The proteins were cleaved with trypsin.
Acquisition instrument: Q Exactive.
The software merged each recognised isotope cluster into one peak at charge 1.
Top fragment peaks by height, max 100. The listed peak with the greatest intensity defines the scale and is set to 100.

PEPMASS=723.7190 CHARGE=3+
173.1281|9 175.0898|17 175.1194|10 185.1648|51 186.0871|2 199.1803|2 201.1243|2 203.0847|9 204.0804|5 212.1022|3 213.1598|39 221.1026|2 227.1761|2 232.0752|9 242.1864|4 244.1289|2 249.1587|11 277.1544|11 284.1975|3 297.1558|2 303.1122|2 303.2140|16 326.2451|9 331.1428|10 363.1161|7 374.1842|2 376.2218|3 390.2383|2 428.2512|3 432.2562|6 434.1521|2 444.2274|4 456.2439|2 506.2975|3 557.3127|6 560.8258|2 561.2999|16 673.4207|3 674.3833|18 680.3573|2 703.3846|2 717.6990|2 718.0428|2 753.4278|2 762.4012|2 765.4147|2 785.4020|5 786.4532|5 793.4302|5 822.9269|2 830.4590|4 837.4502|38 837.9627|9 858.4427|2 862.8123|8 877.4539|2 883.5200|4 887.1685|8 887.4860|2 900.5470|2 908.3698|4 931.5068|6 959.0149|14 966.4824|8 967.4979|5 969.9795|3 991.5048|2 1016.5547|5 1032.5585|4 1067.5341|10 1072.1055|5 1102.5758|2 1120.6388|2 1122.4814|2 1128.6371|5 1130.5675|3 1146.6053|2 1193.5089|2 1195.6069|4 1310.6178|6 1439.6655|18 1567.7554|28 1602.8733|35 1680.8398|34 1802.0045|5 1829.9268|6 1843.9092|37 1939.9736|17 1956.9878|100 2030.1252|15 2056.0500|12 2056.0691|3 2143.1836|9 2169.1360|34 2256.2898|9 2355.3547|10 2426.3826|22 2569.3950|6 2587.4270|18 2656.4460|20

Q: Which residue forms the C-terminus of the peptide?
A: Arginine, i.e. R.

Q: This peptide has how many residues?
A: It has 17 residues.

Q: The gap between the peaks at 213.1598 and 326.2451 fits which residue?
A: They sit 113.0853 apart, and that matches leucine or isoleucine (L/I) (residue mass 113.0841).

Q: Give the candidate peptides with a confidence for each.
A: IVLYLKEDQTEYLEEKR
Confidence in the match: confident, 99%

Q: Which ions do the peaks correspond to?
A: y1 at 175.1194, a2 at 185.1648, b2 at 213.1598, internal LK at 242.1864, internal LY-CO at 249.1587, internal LY at 277.1544, y2 at 303.2140, b3 at 326.2451, internal VLY at 376.2218, internal LYL at 390.2383, y3 at 432.2562, y4 at 561.2999, y5 at 674.3833, prec-NH3^3 at 718.0428, y6 at 837.4502, y7 at 966.4824, y15-H2O^2 at 969.9795, y8 at 1067.5341, y9 at 1195.6069, y10 at 1310.6178, y11 at 1439.6655, y12 at 1567.7554, y13 at 1680.8398, y14 at 1843.9092, y15-NH3 at 1939.9736, y15 at 1956.9878, y16 at 2056.0691, prec at 2169.1360

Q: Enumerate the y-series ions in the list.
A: y1, y2, y3, y4, y5, y6, y7, y8, y9, y10, y11, y12, y13, y14, y15 and y16.

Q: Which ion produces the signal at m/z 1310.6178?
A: m/z 1310.6178 is labelled y10, which refers to the last 10 residues (DQTEYLEEKR), charge 1+.

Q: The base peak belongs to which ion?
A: What appears at m/z 1956.9878 is y15, namely the last 15 residues (LYLKEDQTEYLEEKR), charge 1+.